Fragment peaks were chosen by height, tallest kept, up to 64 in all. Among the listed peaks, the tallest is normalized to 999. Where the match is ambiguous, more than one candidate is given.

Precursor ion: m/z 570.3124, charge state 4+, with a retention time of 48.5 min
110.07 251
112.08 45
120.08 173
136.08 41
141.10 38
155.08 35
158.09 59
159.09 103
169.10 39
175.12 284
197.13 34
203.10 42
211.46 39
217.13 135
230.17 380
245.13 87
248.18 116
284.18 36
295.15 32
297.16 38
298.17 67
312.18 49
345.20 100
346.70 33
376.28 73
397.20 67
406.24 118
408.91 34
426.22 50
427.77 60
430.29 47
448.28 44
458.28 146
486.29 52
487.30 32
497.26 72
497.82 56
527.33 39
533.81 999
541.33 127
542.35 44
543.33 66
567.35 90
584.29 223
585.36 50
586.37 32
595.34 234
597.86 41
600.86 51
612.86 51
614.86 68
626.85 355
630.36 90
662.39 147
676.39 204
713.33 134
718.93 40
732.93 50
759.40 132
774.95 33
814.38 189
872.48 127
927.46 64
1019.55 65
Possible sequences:
- [TMT6plex]-GAQVLRPDWVLTESANHR | secure
PTMs: a TMT 6/10/11-plex tag on the N-terminus; Formula: C97[13C]4H161N30[15N]O29; Calculated mass: 2277.2181 Da; Precursor mass error: +1.0 ppm; Backbone bonds with an ion: 13 of 17; Species: Synechococcus elongatus; Observed mass: 2277.220 Da
Fragment matches: 110.07 is Imm-H, 158.09 is y1-NH3+, 159.09 is Imm-W, 175.12 is y1+, 230.17 is whole tag, 295.15 is y2-NH3+, 312.18 is y2+, 426.22 is y3+, 427.77 is b6++, 486.29 is b3+, 497.26 is y4+, 533.81 is b8++, 567.35 is b4-H2O+, 584.29 is y5+, 585.36 is b4+, 626.85 is b9++, 676.39 is b10++, 713.33 is y6+, 732.93 is b11++, 814.38 is y7+, 927.46 is y8+
Probable second peptide in the scan: [TMT6plex]-DLHPFIESPAVTR (3+), giving 458.28 is b2+, 543.33 is y5+, 595.34 is b3+, 630.36 is y6+, 759.40 is y7+, 872.48 is y8+, 1019.55 is y9+

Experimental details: Organism of origin: Synechococcus elongatus PCC 7942 = FACHB-805. Sample conditions: strain: PCC 7942. For digestion, trypsin was used. Acquisition was done on Q Exactive HF.